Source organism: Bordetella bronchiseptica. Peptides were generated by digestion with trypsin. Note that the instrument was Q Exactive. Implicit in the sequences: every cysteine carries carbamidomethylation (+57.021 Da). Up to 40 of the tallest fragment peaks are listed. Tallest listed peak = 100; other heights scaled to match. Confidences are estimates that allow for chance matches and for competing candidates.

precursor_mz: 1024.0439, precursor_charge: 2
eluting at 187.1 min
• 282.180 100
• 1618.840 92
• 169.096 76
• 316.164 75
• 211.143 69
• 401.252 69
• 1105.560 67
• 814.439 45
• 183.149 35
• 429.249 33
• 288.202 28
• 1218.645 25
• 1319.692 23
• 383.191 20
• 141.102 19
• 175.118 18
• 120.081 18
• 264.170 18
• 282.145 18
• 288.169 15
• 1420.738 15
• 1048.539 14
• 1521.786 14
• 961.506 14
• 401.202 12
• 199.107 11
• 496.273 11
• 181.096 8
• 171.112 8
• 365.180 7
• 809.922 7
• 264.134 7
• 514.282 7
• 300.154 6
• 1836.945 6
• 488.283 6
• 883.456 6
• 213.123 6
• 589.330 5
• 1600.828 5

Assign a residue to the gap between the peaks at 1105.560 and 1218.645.
The two peaks differ by 113.085; this matches leucine or isoleucine (L/I), residue mass 113.084.

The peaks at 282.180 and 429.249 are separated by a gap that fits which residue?
For a gap of 147.069, the match is phenylalanine (F), with residue mass 147.068.

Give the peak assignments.
120.081 -> F immonium | 141.102 -> int(PA-CO) | 169.096 -> int(PA) | 171.112 -> int(IG) | 175.118 -> y1 | 181.096 -> int(PT-H2O) | 183.149 -> a2 | 199.107 -> int(PT) | 211.143 -> b2 | 264.170 -> b3-H2O | 282.145 -> int(PTT-H2O) | 282.180 -> b3 | 288.202 -> y2 | 300.154 -> int(PTT) | 316.164 -> int(PAF) | 401.202 -> int(PTTT) | 401.252 -> a4 | 429.249 -> b4 | 488.283 -> y4 | 514.282 -> int(PTTTI) | 589.330 -> y5 | 809.922 -> y15++ | 814.439 -> y7 | 883.456 -> y16++ | 961.506 -> y8 | 1048.539 -> y9 | 1105.560 -> y10 | 1218.645 -> y11 | 1319.692 -> y12 | 1420.738 -> y13 | 1521.786 -> y14 | 1600.828 -> y15-H2O | 1618.840 -> y15 | 1836.945 -> y17

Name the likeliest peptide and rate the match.
1. LPAFPTTTIGSFPQTAEIR: 99%

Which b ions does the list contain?
b2, b3 and b4.

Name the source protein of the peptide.
5-methyltetrahydropteroyltriglutamate--homocysteine methyltransferase (metE, Q7WKM7), residues 434 to 452.